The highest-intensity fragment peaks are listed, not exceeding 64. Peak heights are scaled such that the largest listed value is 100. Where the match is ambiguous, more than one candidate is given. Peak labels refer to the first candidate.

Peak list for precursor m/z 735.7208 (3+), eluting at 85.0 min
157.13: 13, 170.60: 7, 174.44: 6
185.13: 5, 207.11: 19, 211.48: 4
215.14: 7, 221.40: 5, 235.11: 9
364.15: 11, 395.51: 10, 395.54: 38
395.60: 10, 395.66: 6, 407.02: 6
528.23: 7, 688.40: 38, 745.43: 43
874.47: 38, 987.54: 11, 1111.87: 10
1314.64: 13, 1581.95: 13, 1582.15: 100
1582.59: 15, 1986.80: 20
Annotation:
y6	688.40
y7	745.43
y8	874.47
y9	987.54
b2	185.13
b13-17	1314.64
a2	157.13
Interpretation: AITGNDEGLVTFLEGPPFSLK
Posterior probability: 90%
Modified residues: none
Chemical formula: C101H157N23O32
Precursor error: +1.8 ppm
Taxon: Schistosoma mansoni
Residues whose order the peaks leave open: A1-I2, T3-F12, P16-K21

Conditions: The sample comes from Schistosoma mansoni. Experimental condition: material: esophageal fragment of adult worm; time: adult, 45 days after mouse infection. Protein cleavage by trypsin. The mass spectrometer was Q Exactive HF.